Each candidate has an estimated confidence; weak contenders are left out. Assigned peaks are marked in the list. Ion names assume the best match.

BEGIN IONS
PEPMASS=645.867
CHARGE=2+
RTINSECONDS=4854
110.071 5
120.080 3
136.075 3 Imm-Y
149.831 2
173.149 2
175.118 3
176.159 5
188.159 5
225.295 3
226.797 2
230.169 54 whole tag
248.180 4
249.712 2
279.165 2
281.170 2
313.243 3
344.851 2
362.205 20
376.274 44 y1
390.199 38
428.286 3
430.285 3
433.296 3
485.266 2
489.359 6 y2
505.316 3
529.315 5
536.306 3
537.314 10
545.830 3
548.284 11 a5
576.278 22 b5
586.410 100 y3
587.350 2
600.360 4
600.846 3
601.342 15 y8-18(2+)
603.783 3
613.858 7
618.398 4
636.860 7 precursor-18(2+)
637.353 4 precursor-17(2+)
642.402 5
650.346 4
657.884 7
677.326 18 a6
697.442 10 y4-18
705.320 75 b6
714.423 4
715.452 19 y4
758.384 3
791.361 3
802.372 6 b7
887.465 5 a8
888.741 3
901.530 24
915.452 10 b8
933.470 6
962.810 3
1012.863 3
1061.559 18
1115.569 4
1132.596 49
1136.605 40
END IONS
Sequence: AVQYNEPLK(+229.16)
Confidence in the match: 85%
Not ruled out: anything else [15%]
Modifications: a TMT 6/10/11-plex tag on K9
Formula: C56[13C]4H96N13[15N]O17
Theoretical neutral mass: 1289.7182 Da
Intensity explained: 55%
Bond coverage: 4 of 8
Protein match: S1 motif domain-containing protein (PDCD11, A0ABI7VYH1)
Observed mass: 1289.719 Da

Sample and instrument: The sample under study is from Felis catus. Sample details: material: kidney cortex. Peptides were produced with trypsin as the protease. Spectra from Orbitrap Fusion Lumos.